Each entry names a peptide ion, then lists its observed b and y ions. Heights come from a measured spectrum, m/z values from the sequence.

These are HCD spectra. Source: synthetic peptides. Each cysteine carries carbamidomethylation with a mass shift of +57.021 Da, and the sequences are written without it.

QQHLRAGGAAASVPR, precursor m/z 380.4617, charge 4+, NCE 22
pk 136.589 40 y2²⁺,
pk 175.119 119 y1,
pk 186.124 15 y3²⁺,
pk 229.640 19 y4²⁺,
pk 265.158 27 y5²⁺,
pk 272.172 884 y2,
pk 371.240 135 y3,
pk 396.217 27 b7²⁺,
pk 421.574 22 y13³⁺,
pk 424.728 45 b8²⁺,
pk 458.272 1000 y4,
pk 460.246 265 b9²⁺,
pk 464.260 30 y14³⁺,
pk 495.765 422 b10²⁺,
pk 529.309 96 y5,
pk 531.284 186 b11²⁺,
pk 574.800 131 b12²⁺,
pk 734.406 23 b6

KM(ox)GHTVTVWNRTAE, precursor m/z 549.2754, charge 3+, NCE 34
pk 148.060 768 y1,
pk 167.083 13 b3²⁺,
pk 219.098 46 y2,
pk 235.613 94 b4²⁺,
pk 286.136 398 b5²⁺,
pk 335.671 169 b6²⁺,
pk 386.195 263 b7²⁺,
pk 388.688 58 y6²⁺,
pk 435.729 51 b8²⁺,
pk 438.222 15 y7²⁺,
pk 470.218 243 b4,
pk 476.246 90 y4,
pk 538.280 11 y9²⁺,
pk 571.266 197 b5,
pk 585.790 16 b10²⁺,
pk 588.804 77 y10²⁺,
pk 590.289 493 y5,
pk 663.840 17 b11²⁺,
pk 670.334 104 b6,
pk 685.844 119 y12²⁺,
pk 714.364 41 b12²⁺,
pk 749.883 61 b13²⁺,
pk 759.362 68 y13²⁺,
pk 771.382 69 b7,
pk 776.369 1000 y6,
pk 870.450 51 b8,
pk 875.437 298 y7,
pk 976.485 526 y8,
pk 1075.553 33 y9

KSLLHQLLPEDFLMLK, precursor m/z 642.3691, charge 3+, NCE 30
pk 147.113 54 y1,
pk 216.134 7 b2,
pk 260.197 58 y2,
pk 290.184 24 b5²⁺,
pk 329.218 4 b3,
pk 354.214 336 b6²⁺,
pk 391.237 67 y3,
pk 410.756 573 b7²⁺,
pk 442.302 17 b4,
pk 467.298 385 b8²⁺,
pk 496.760 516 y8²⁺,
pk 504.321 37 y4,
pk 515.824 17 b9²⁺,
pk 553.302 30 y9²⁺,
pk 579.361 123 b5,
pk 637.859 28 b11²⁺,
pk 651.390 68 y5,
pk 707.420 109 b6,
pk 711.393 43 b12²⁺,
pk 742.403 34 y12²⁺,
pk 766.417 89 y6,
pk 767.935 28 b13²⁺,
pk 798.945 6 y13²⁺,
pk 820.504 219 b7,
pk 833.455 7 b14²⁺,
pk 855.487 7 y14²⁺,
pk 895.459 85 y7,
pk 899.003 51 y15²⁺,
pk 933.588 175 b8,
pk 992.512 1000 y8,
pk 1105.596 107 y9,
pk 1218.680 43 y10,
pk 1346.739 6 y11

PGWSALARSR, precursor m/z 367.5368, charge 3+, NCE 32
pk 155.081 86 b2,
pk 175.119 158 y1,
pk 209.630 6 y3²⁺,
pk 245.148 8 y4²⁺,
pk 262.151 57 y2,
pk 301.690 31 y5²⁺,
pk 337.209 69 y6²⁺,
pk 341.161 6 b3,
pk 380.725 299 y7²⁺,
pk 418.252 16 y3,
pk 420.230 6 b8²⁺,
pk 428.193 11 b4,
pk 473.764 264 y8²⁺,
pk 489.289 46 y4,
pk 499.230 4 b5,
pk 502.275 1000 y9²⁺,
pk 602.373 46 y5,
pk 673.410 43 y6,
pk 760.442 106 y7,
pk 839.452 9 b8

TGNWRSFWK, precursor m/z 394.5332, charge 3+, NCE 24
pk 147.113 52 y1,
pk 159.076 42 b2,
pk 308.154 2 b5²⁺,
pk 333.192 29 y2,
pk 362.200 17 y5²⁺,
pk 425.204 5 b7²⁺,
pk 455.240 91 y6²⁺,
pk 459.199 4 b4,
pk 480.261 5 y3,
pk 512.262 257 y7²⁺,
pk 518.243 12 b8²⁺,
pk 540.772 1000 y8²⁺,
pk 567.293 19 y4,
pk 702.332 1 b6,
pk 723.394 8 y5,
pk 849.400 16 b7,
pk 909.473 7 y6

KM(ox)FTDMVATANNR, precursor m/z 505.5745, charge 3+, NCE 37
pk 175.119 231 y1,
pk 212.107 22 b3²⁺,
pk 276.138 43 b2,
pk 288.148 19 y5²⁺,
pk 289.162 35 y2,
pk 373.201 20 y7²⁺,
pk 403.205 309 y3,
pk 474.242 510 y4,
pk 524.254 16 b4,
pk 575.290 890 y5,
pk 639.281 461 b5,
pk 646.327 1000 y6,
pk 745.395 103 y7,
pk 770.321 404 b6,
pk 869.390 53 b7,
pk 876.436 14 y8

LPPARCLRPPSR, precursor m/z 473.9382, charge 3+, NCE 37
pk 175.119 1000 y1,
pk 211.144 261 b2,
pk 228.632 64 y4²⁺,
pk 262.151 59 y2,
pk 359.204 57 y3,
pk 443.240 91 y7²⁺,
pk 456.257 671 y4,
pk 482.779 201 b8²⁺,
pk 579.832 81 b10²⁺,
pk 605.335 579 y10²⁺,
pk 623.348 112 b11²⁺,
pk 653.862 213 y11²⁺

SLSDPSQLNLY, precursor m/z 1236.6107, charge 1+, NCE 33
pk 201.123 336 b2,
pk 288.155 75 b3,
pk 403.182 420 b4,
pk 409.208 139 y3,
pk 500.235 163 b5,
pk 587.267 186 b6,
pk 650.351 89 y5,
pk 715.326 887 b7,
pk 828.410 1000 b8,
pk 834.436 659 y7,
pk 942.453 373 b9,
pk 949.463 57 y8,
pk 1055.537 302 b10

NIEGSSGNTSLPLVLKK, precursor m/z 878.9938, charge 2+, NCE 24
pk 147.113 177 y1,
pk 228.134 697 b2,
pk 275.208 281 y2,
pk 357.177 403 b3,
pk 388.292 426 y3,
pk 414.198 157 b4,
pk 487.360 163 y4,
pk 501.230 114 b5,
pk 645.284 75 b7,
pk 672.398 115 y13²⁺,
pk 697.497 986 y6,
pk 700.909 527 y14²⁺,
pk 759.327 104 b8,
pk 765.430 1000 y15²⁺,
pk 810.581 128 y7,
pk 821.972 132 y16²⁺,
pk 860.374 96 b9,
pk 897.613 283 y8,
pk 947.406 86 b10,
pk 998.661 233 y9,
pk 1060.491 148 b11,
pk 1112.704 157 y10,
pk 1169.725 449 y11,
pk 1256.757 423 y12,
pk 1270.627 92 b13,
pk 1343.789 247 y13,
pk 1369.696 138 b14,
pk 1400.811 637 y14,
pk 1529.853 421 y15

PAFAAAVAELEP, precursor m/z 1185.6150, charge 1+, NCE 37
pk 169.097 702 b2,
pk 316.166 1000 b3,
pk 387.203 956 b4,
pk 458.240 857 b5,
pk 529.277 869 b6,
pk 628.345 185 b7,
pk 699.382 58 b8,
pk 828.425 40 b9

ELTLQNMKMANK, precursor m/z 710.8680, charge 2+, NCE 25
pk 147.113 430 y1,
pk 243.134 231 b2,
pk 261.156 304 y2,
pk 332.193 273 y3,
pk 344.182 318 b3,
pk 457.266 78 b4,
pk 463.233 319 y4,
pk 482.739 67 y8²⁺,
pk 539.281 249 y9²⁺,
pk 585.324 91 b5,
pk 589.805 1000 y10²⁺,
pk 591.328 232 y5,
pk 646.347 206 y11²⁺,
pk 699.367 52 b6,
pk 722.369 108 y6,
pk 830.408 61 b7,
pk 836.412 654 y7,
pk 964.470 668 y8,
pk 1077.554 366 y9,
pk 1089.543 147 b9,
pk 1160.580 233 b10,
pk 1178.602 369 y10,
pk 1274.623 332 b11

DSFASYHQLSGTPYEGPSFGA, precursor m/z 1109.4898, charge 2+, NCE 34
pk 147.076 74 y2,
pk 203.066 39 b2,
pk 294.145 481 y3,
pk 350.135 189 b3,
pk 381.177 65 y4,
pk 421.172 127 b4,
pk 478.230 780 y5,
pk 508.204 85 b5,
pk 535.251 762 y6,
pk 664.294 140 y7,
pk 671.267 49 b6,
pk 696.315 38 b13²⁺,
pk 808.326 554 b7,
pk 924.410 514 y9,
pk 936.385 1000 b8,
pk 1049.469 651 b9,
pk 1136.501 245 b10,
pk 1193.522 171 b11,
pk 1294.570 349 b12

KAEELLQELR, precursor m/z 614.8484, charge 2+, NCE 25
pk 175.119 181 y1,
pk 200.139 218 b2,
pk 288.203 622 y2,
pk 329.182 146 b3,
pk 417.246 140 y3,
pk 458.225 129 b4,
pk 515.282 10 y8²⁺,
pk 545.304 344 y4,
pk 571.309 202 b5,
pk 658.388 503 y5,
pk 684.393 163 b6,
pk 771.472 366 y6,
pk 812.451 53 b7,
pk 900.515 354 y7,
pk 941.494 356 b8,
pk 1029.557 740 y8,
pk 1054.578 77 b9,
pk 1100.595 1000 y9